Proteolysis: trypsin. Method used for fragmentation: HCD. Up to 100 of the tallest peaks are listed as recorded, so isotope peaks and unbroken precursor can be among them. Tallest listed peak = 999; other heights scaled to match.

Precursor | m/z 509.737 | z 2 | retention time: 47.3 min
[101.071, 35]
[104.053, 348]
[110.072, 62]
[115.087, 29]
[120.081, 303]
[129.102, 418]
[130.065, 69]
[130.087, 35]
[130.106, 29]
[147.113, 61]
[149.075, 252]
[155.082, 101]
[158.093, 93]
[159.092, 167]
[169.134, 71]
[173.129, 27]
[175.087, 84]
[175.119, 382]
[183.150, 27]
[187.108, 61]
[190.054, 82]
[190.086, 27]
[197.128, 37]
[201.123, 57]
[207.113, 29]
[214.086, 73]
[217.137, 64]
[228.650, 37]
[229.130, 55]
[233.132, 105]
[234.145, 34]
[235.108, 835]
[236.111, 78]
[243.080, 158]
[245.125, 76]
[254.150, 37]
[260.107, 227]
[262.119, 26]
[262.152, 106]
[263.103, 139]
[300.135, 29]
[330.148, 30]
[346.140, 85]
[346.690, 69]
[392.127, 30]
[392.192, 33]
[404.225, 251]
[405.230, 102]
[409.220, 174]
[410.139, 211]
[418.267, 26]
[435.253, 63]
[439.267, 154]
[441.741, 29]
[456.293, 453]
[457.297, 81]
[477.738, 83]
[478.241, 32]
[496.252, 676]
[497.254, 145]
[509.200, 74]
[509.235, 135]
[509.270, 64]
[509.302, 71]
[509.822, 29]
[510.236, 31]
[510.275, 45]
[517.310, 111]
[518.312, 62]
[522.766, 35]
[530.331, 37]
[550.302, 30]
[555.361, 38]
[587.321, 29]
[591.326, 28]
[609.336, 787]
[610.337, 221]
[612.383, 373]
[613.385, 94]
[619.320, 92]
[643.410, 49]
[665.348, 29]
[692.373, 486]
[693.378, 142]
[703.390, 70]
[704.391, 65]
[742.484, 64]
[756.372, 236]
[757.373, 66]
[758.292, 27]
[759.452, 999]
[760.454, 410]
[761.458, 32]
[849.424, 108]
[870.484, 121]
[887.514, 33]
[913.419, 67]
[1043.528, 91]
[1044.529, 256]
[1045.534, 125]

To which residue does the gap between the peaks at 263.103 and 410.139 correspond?
The match is methionine (M) with oxidation: gap 147.036, residue mass 147.035.

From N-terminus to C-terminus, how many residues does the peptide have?
Number of residues: 8.

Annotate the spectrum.
235.108 is a2, 609.336 is y5, 496.252 is y4, 692.373 is y6-CH4SO, 175.119 is y1, 104.053 is immonium M, 120.081 is immonium F, 756.372 is y6, 610.337 is y5 M+1, 410.139 is b3, 409.220 is y3, 497.254 is y4 M+1, 693.378 is y6-CH4SO M+1, 263.103 is b2, 262.152 is y2, 158.093 is y1-NH3, 346.140 is b3-CH4SO, 477.738 is precursor-CH4SO++, 236.111 is a2 M+1, 245.125 is y2-NH3, 757.373 is y6 M+1, 392.192 is y3-NH3, 478.241 is y4-H2O, 392.127 is b3-H2O, 591.326 is y5-H2O

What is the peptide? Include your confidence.
DFM[Oxidation]LSFSR
Confidence: 99%
Other possibilities: none
Likely interfering peptide: MQFGVPLAR [z=2] - 260.107 is b2, 456.293 is y4, 555.361 is y5, 612.383 is y6, 759.452 is y7, 887.514 is y8